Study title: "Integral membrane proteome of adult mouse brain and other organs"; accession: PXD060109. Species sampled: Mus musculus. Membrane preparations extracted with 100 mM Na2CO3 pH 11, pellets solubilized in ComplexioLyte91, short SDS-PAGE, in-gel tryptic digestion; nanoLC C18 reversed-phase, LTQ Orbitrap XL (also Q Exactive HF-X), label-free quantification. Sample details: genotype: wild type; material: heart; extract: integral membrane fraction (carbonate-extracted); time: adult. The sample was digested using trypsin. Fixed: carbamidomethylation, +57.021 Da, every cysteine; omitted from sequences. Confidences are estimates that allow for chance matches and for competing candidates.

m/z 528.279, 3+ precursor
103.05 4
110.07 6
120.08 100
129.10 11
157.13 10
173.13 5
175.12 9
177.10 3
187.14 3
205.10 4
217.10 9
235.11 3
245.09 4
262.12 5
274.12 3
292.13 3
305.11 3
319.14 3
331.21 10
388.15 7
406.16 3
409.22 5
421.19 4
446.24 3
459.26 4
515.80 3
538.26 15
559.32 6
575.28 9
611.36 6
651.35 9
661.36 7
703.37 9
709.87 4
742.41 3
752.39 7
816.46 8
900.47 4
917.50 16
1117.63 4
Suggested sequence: FNGFSITLKEDGVR, probability 0.99
Molecular formula: C71H111N19O22
From protein: Solute carrier family 25 member 3 (Slc25a3, Q8VEM8)
Precursor neutral mass: 1581.815 Da
Termini: one end was not made by the enzyme
Order not fixed by the main ion series: F1-N2, G12-V13
Annotation:
120.08  imm F
175.12  y1
177.10  internal GF-CO
205.10  internal GF
217.10  internal FS-H2O
235.11  internal FS
245.09  b2-NH3
262.12  b2
274.12  internal GFS-H2O
292.13  internal GFS
319.14  b3
331.21  y3
446.24  y4
459.26  y8^2+
515.80  y9^2+
559.32  y10^2+
575.28  y5
661.36  y12^2+
703.37  y6
709.87  y13-NH3^2+
816.46  y7
900.47  y8-NH3
917.50  y8
1117.63  y10